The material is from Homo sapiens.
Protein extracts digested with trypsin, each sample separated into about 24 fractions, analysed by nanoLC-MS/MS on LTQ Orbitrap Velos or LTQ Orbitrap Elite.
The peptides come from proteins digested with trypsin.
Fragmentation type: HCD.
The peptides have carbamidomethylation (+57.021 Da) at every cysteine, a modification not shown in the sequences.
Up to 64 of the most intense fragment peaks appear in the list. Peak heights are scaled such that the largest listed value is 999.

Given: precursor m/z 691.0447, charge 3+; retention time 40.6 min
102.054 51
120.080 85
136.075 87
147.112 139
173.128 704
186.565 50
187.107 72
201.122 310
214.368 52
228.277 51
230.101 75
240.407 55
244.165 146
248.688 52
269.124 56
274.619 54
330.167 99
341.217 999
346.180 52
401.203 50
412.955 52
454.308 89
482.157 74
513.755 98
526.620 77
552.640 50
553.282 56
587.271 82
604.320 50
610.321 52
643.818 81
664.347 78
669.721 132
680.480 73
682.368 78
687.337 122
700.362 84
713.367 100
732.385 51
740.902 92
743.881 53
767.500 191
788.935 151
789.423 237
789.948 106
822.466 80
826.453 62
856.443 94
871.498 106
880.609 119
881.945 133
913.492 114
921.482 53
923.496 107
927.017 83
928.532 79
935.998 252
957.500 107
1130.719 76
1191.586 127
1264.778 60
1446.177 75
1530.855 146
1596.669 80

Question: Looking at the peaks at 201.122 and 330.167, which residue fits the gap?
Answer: The residue mass of glutamate (E) is 129.043, which matches the gap of 129.045.

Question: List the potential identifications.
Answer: SLEAARGNGTSM[Oxidation]ISLIIPPK [0.99]

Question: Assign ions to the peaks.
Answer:
y1 147.112
y2 244.165
y3 341.217
y4 454.308
y6 680.480
y7 767.500
y17 2+ 871.498
y18 2+ 935.998
b2 201.122
b3 330.167
b4 401.203
b9 856.443
y18-H2O 2+ 927.017
b6-H2O 610.321
b11-H2O 2+ 513.755
b12-H2O 2+ 587.271
b13-H2O 2+ 643.818
b14-H2O 2+ 687.337
b15-H2O 2+ 743.881
a2 173.128
immonium E 102.054

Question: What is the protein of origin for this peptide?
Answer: Eukaryotic peptide chain release factor subunit 1 (ETF1, P62495), residues 23 to 42.

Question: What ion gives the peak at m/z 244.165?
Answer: The ion observed at m/z 244.165 is y2. It represents the last 2 residues (PK), charge 1+.

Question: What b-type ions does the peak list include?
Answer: b2, b3, b4 and b9.